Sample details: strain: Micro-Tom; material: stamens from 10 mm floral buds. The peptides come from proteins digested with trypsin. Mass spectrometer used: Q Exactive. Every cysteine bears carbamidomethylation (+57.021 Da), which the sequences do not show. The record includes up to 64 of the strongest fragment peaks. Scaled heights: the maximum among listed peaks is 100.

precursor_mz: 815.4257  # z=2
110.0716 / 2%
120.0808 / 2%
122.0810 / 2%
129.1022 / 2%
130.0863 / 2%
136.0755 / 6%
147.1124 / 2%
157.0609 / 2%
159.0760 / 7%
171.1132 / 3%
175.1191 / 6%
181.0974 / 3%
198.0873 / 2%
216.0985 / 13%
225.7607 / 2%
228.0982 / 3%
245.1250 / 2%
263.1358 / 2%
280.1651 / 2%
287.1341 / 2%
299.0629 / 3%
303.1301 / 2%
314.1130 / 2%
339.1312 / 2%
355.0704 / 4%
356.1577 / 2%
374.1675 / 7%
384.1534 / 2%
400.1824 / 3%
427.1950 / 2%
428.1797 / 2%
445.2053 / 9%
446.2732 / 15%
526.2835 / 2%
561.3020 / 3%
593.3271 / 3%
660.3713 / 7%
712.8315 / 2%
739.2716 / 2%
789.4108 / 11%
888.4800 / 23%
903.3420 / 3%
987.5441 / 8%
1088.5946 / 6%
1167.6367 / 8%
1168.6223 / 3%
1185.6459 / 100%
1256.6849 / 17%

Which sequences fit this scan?
1) ASSQAPTVVEVDLGTR [very high]

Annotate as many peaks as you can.
175.1191 = y1; 446.2732 = y4; 561.3020 = y5; 660.3713 = y6; 789.4108 = y7; 888.4800 = y8; 987.5441 = y9; 1088.5946 = y10; 1185.6459 = y11; 593.3271 = y11++; 1256.6849 = y12; 159.0760 = b2; 374.1675 = b4; 445.2053 = b5; 1167.6367 = y11-H2O; 1168.6223 = y11-NH3; 228.0982 = b3-H2O; 356.1577 = b4-H2O; 427.1950 = b5-H2O; 428.1797 = b5-NH3; 171.1132 = internal-LG; 198.0873 = internal-SQ-H2O; 216.0985 = internal-SQ; 287.1341 = internal-SQA; 303.1301 = internal-SSQ; 526.2835 = internal-PTVVE

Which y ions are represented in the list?
y1, y4, y5, y6, y7, y8, y9, y10, y11 and y12.